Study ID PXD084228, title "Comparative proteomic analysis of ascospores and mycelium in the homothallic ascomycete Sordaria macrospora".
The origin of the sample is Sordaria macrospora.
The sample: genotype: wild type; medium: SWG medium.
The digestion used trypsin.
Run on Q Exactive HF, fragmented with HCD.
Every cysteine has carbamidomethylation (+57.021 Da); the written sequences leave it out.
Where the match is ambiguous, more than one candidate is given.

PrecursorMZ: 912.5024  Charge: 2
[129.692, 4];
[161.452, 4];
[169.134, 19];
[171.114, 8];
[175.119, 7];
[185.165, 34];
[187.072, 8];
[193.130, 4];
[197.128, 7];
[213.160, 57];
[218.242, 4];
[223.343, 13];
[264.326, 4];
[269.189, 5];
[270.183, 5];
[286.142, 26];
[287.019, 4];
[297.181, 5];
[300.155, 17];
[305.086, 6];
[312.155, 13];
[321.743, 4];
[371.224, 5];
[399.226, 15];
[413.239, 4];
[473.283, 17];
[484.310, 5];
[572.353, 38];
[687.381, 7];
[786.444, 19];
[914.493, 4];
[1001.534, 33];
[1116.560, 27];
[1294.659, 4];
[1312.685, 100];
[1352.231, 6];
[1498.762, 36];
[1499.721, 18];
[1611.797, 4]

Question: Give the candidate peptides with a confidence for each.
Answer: VLIGEPVDSQVDVGAAVR [99%]

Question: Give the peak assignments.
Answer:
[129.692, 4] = unknown;
[161.452, 4] = unknown;
[169.134, 19] = int. PV-28;
[171.114, 8] = int. IG;
[175.119, 7] = y1;
[185.165, 34] = a2;
[187.072, 8] = int. GE;
[193.130, 4] = unknown;
[197.128, 7] = int. PV;
[213.160, 57] = b2;
[218.242, 4] = unknown;
[223.343, 13] = unknown;
[264.326, 4] = unknown;
[269.189, 5] = unknown;
[270.183, 5] = unknown;
[286.142, 26] = unknown;
[287.019, 4] = unknown;
[297.181, 5] = unknown;
[300.155, 17] = int. IGE;
[305.086, 6] = unknown;
[312.155, 13] = int. PVD;
[321.743, 4] = unknown;
[371.224, 5] = unknown;
[399.226, 15] = unknown;
[413.239, 4] = int. LIGE;
[473.283, 17] = y5;
[484.310, 5] = unknown;
[572.353, 38] = y6;
[687.381, 7] = y7;
[786.444, 19] = y8;
[914.493, 4] = y9;
[1001.534, 33] = y10;
[1116.560, 27] = y11;
[1294.659, 4] = y13-18;
[1312.685, 100] = y13;
[1352.231, 6] = unknown;
[1498.762, 36] = y15;
[1499.721, 18] = unknown;
[1611.797, 4] = unknown

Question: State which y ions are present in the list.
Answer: y1, y5, y6, y7, y8, y9, y10, y11, y13 and y15.